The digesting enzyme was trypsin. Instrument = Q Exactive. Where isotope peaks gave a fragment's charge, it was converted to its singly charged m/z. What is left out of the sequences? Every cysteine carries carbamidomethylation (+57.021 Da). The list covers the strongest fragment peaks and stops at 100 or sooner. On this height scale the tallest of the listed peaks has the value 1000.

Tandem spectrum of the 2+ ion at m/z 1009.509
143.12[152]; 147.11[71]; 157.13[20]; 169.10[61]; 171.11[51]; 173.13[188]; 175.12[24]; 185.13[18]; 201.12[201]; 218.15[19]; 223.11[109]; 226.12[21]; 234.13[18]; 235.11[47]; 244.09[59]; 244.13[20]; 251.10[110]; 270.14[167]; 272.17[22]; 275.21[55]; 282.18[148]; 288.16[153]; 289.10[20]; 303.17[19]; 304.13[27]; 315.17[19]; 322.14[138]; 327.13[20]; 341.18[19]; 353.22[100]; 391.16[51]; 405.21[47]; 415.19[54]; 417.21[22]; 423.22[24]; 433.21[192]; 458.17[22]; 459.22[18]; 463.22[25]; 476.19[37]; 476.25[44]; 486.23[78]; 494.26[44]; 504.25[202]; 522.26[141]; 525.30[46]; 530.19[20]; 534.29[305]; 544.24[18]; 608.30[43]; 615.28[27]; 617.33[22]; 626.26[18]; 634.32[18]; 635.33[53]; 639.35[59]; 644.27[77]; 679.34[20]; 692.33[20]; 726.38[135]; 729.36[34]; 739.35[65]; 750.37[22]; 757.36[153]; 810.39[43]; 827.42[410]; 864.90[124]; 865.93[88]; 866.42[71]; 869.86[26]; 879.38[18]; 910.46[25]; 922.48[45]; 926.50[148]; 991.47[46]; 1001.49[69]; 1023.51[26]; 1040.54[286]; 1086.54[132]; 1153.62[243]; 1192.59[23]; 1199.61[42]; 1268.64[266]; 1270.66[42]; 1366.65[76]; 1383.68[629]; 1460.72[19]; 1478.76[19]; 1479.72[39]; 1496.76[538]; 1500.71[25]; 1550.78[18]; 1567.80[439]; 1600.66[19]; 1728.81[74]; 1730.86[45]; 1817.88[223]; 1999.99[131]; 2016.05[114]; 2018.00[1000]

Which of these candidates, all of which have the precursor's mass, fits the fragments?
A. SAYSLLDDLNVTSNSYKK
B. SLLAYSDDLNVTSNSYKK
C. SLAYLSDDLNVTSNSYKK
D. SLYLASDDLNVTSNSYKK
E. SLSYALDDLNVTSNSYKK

E, that is, SLSYALDDLNVTSNSYKK.

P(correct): 99%
Assigned peaks:
y1 147.11
int. AL-CO 157.13
a2 173.13
int. AL 185.13
b2 201.12
int. SY-CO 223.11
int. YA 235.11
int. SY 251.10
b3-H2O 270.14
y2 275.21
b3 288.16
int. SYA-H2O 304.13
int. NVT 315.17
int. SYA 322.14
int. ALDD 415.19
b4-H2O 433.21
int. YALD 463.22
a5 494.26
b5-H2O 504.25
b5 522.26
y4 525.30
b6-H2O 617.33
b6 635.33
y5 639.35
y6 726.38
b7 750.37
y7 827.42
y15^2+ 865.93
y8 926.50
y9-NH3 1023.51
y9 1040.54
y10 1153.62
y11 1268.64
y12-NH3 1366.65
y12 1383.68
y13-H2O 1478.76
y13-NH3 1479.72
y13 1496.76
y14-NH3 1550.78
y14 1567.80
y15 1730.86
y16 1817.88
p 2018.00